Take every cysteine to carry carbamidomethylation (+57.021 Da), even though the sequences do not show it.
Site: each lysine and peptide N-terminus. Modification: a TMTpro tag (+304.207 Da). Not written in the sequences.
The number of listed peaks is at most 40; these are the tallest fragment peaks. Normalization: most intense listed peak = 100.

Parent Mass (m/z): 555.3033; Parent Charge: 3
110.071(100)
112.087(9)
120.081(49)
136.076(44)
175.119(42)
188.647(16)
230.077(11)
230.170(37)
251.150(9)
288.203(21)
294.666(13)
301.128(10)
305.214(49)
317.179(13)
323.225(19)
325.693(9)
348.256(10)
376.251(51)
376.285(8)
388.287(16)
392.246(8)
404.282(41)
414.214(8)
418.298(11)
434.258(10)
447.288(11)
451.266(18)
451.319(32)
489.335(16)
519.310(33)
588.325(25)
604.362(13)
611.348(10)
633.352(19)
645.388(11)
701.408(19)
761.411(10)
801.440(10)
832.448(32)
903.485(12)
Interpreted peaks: 175.119 -> y1; 288.203 -> y2; 451.266 -> y3; 588.325 -> y4; 294.666 -> y4++; 701.408 -> y5; 903.485 -> y7; 404.282 -> b1; 519.310 -> b2; 633.352 -> b3; 761.411 -> b4; 832.448 -> b5; 376.285 -> a1; 230.077 -> internal-DN; 251.150 -> internal-LH; 301.128 -> internal-HY; 414.214 -> internal-LHY; 110.071 -> H immonium; 112.087 -> R-NH3 immonium; 136.076 -> Y immonium; 305.214 -> cleaved tag
Candidate: VDNQAMLHYIR 99%
PTMs: only the fixed ones
Monoisotopic mass: 1662.8837 Da
Error: +2.7 ppm
Backbone bonds with an ion: 10 of 10
Source protein: Isoform 2 of Protein CLEC16A (CLEC16A, Q2KHT3-2)
Location: 200-210

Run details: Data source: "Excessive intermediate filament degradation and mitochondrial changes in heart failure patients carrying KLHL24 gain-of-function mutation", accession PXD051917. Sample organism: Homo sapiens. Proteins were digested with trypsin. Precursors were fragmented using HCD; instrument: Orbitrap Exploris 480.